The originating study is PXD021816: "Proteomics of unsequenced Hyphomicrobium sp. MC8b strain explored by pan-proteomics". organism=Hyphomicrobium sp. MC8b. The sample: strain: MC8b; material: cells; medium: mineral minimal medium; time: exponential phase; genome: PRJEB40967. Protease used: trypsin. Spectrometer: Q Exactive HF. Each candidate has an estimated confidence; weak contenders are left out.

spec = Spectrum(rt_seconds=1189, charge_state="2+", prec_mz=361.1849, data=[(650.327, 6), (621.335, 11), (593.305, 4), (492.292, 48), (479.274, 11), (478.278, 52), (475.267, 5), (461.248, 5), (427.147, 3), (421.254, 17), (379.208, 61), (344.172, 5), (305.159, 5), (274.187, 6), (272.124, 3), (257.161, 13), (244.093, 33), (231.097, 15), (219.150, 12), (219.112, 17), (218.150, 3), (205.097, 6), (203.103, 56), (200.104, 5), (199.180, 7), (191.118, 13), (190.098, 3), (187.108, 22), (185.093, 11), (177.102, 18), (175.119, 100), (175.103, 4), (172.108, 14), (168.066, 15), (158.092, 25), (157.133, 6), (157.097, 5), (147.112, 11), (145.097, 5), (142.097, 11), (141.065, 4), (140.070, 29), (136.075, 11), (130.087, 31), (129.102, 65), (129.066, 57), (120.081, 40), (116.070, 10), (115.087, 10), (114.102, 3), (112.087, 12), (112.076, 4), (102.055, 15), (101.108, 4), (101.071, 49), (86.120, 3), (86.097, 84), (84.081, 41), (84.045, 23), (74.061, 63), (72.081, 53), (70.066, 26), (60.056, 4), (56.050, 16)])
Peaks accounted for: 175.119 = y1 +R; 379.208 = y3 +GF; 478.278 = y4 +V; 593.305 = y5 +D; 650.327 = y6 +G; 129.066 = b2 +AG; 244.093 = b3 +D; 158.092 = y1-NH3; 305.159 = y2-NH3; 461.248 = y4-NH3; 101.071 = a2; 272.124 = internal GDV; 72.081 = immonium V; 112.087 = immonium R-NH3; 120.081 = immonium F
Putative IDs:
1. AGDVGFR, 0.98
Molecular formula: C31H48N10O10
Monoisotopic mass: 720.3555 Da
Explained intensity: 38%
Residues whose order the peaks leave open: G5-F6